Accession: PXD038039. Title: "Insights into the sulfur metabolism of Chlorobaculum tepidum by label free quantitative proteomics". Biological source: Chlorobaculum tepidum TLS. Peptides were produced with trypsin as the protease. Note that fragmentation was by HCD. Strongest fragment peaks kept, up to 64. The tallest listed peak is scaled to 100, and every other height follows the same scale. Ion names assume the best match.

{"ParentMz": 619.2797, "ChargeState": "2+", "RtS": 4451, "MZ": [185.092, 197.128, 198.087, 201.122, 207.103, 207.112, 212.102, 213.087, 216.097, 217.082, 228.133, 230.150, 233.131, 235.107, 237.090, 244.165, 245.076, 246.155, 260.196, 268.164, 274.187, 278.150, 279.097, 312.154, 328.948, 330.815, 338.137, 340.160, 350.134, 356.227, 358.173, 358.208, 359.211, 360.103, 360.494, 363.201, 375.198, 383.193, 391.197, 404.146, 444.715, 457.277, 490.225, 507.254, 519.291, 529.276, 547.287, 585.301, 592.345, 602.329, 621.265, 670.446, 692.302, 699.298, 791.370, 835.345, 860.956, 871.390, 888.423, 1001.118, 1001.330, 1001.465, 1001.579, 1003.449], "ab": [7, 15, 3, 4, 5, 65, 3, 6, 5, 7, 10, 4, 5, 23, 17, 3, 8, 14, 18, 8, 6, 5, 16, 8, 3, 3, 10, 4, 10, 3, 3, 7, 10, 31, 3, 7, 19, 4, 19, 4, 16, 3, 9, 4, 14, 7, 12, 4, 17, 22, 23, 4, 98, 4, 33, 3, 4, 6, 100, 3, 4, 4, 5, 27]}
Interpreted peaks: {"y2 +AR": 246.155, "y3 +E": 375.198, "y4 +D": 490.225, "y5 +M": 621.265, "y6 +A": 692.302, "y7 +V": 791.370, "y8 +P": 888.423, "y8++": 444.715, "y9 +D": 1003.449, "b2 +AY": 235.107, "b3 +D": 350.134, "y3-NH3": 358.173, "y6-NH3++": 338.137, "y8-NH3": 871.390, "a2": 207.112, "internal-DP-CO": 185.092, "internal-PV": 197.128, "internal-DP": 213.087, "internal-DE-CO": 217.082, "internal-DE": 245.076, "internal-PVA": 268.164, "internal-YD": 279.097, "internal-DPV": 312.154, "internal-DPVA": 383.193}
Suggested sequence: AYDPVAMDEAR
Confidence in the match: very high, 99%
Modified residues: none | Precursor mass error: +0.3 ppm | Intensity explained: 64% | Bond coverage: 8 of 10 | Organism: Chlorobaculum tepidum | Neutral mass: 1236.545 Da